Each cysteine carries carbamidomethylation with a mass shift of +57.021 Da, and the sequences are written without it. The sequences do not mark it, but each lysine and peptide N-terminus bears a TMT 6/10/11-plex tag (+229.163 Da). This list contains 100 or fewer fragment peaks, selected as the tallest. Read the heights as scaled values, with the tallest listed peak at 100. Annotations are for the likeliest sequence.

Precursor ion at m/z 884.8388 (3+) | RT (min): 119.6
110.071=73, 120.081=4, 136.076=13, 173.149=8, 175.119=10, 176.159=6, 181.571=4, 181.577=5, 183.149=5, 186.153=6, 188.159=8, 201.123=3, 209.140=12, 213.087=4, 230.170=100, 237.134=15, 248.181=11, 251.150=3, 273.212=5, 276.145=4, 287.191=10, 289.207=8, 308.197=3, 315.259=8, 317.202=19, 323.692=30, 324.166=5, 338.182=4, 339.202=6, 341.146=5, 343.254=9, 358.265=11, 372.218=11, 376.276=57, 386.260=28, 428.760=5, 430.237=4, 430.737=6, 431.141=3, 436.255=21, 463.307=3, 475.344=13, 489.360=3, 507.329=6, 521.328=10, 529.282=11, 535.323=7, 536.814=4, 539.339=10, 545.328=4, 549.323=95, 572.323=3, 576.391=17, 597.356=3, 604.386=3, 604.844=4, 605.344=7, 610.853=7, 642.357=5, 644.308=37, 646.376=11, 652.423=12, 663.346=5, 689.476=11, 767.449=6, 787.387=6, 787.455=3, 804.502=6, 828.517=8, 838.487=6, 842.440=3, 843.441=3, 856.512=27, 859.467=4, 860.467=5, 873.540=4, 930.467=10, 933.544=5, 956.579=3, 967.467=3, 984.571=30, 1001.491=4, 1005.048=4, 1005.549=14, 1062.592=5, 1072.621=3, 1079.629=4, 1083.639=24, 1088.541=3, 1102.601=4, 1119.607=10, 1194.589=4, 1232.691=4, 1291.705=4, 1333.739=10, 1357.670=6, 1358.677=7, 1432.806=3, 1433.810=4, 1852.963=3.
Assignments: 110.071 = imm(H), 136.076 = imm(Y), 201.123 = int VT, 209.140 = int VH-CO, 230.170 = cleaved tag, 237.134 = int VH, 287.191 = b1, 308.197 = int PPI, 338.182 = int HVT, 339.202 = int PIQ, 358.265 = a2, 376.276 = y1, 386.260 = b2, 431.141 = int GEED, 436.255 = int PPIQ, 475.344 = y2, 521.328 = a3, 535.323 = int PPIQV, 549.323 = b3, 576.391 = y3, 610.853 = b9++, 646.376 = b4, 689.476 = y4, 767.449 = b12++, 787.455 = b13-NH3++, 804.502 = y5, 828.517 = a6, 856.512 = b6, 933.544 = y6, 956.579 = a7, 984.571 = b7, 1062.592 = y7, 1083.639 = b8, 1119.607 = y8, 1232.691 = y9, 1333.739 = y10, 1432.806 = y11, 1433.810 = y11 isotope
ID: GVYPPIQVHVTLGEEDLTVK (0.99)
Calculated mass: 2651.4940 Da; Share of listed intensity explained: 62%; Cleavages seen: 18 of 19; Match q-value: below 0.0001; Neutral mass: 2651.495 Da; Order taken from the database: P5-I6
Probable second peptide in the scan: SPDDPSRYITPDQLADLYK, charge 3, m/z 884.80; its peaks: 529.282 = b3, 539.339 = y2, 644.308 = b4, 652.423 = y3, 838.487 = y5, 1079.629 = y7, 1291.705 = y9

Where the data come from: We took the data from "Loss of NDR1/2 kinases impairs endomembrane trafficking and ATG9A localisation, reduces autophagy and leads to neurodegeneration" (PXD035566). Sampled organism(s): Mus musculus. Conditions of this sample: strain: C57BL/6J background; material: hippocampus; time: postnatal day 20; extract: total proteome (phospho-enrichment flow-through), high-pH reversed-phase fraction; tmt mix: 5 control and 5 Ndr1/2 double knockout hippocampi; fraction: high-pH fraction 4. Cleavage enzyme: trypsin. Instrument = Orbitrap Eclipse; fragmentation = HCD.